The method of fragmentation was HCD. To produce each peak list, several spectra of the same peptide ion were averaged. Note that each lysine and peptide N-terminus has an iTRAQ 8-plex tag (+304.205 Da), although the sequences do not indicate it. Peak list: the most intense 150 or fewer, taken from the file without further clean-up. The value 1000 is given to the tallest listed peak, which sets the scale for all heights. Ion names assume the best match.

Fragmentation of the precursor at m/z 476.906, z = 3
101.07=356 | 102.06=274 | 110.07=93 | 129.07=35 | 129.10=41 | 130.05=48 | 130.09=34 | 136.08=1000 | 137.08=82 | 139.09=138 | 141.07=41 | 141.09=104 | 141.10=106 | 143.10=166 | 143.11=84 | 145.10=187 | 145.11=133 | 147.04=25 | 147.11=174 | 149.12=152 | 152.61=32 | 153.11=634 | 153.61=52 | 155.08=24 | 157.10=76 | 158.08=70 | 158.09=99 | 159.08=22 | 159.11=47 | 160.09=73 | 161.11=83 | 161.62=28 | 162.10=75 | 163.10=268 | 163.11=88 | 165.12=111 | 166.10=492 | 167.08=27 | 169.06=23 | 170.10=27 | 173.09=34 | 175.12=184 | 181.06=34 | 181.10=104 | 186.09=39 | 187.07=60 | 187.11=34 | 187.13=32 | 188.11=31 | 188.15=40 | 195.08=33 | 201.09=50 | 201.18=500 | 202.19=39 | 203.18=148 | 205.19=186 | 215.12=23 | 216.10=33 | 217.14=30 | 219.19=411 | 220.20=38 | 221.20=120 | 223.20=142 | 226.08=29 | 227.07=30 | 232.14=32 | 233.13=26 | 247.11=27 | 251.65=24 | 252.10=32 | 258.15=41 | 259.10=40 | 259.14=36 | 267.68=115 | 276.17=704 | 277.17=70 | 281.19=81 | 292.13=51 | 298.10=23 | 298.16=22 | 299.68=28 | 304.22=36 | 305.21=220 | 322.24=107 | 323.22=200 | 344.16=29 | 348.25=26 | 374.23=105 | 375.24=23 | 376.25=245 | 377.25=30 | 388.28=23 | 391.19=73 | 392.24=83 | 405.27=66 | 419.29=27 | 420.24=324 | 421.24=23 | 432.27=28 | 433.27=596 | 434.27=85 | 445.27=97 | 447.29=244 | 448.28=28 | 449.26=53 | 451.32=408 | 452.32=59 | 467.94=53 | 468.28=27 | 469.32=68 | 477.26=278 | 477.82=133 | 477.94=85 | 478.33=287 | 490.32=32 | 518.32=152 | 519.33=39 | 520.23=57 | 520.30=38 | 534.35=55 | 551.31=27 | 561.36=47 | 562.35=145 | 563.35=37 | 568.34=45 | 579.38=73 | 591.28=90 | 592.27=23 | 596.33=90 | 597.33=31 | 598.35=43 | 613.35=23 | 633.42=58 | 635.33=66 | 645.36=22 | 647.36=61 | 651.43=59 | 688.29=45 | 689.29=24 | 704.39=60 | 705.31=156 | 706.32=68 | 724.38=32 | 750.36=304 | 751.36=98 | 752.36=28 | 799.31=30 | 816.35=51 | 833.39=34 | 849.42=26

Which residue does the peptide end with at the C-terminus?
It is arginine (R).

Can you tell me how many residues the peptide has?
It contains 9 residues.

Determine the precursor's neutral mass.
Neutral mass = 3 × (m/z − 1.00728) = 1427.696 Da.

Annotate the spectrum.
y(1) +R 175.12; y(2) +T 276.17; y(3) +D 391.19; y(4) +E 520.23; y(5) +A 591.28; y(6) +N 705.31; y(7) +Q 833.39; b(1) +Q 433.27; b(2) +Y 596.33; b(3) +Q 724.38; y(1)-NH3 158.09; y(2)-NH3 259.14; y(6)-NH3 688.29; y(6)-H2O++ 344.16; y(7)-NH3 816.35; a(1) 405.27; a(2) 568.34; immonium Q 101.07; immonium E 102.06; immonium Y 136.08; cleaved tag 305.21; immonium Y M+1 137.08; y(2) M+1 277.17; b(1) M+1 434.27; y(5) M+1 592.27; b(2) M+1 597.33; y(6)-NH3 M+1 689.29; y(6) M+1 706.32

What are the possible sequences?
QYQNAEDTR (0.99)

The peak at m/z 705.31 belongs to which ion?
m/z 705.31 is y(6): the last 6 residues (NAEDTR), charge 1+.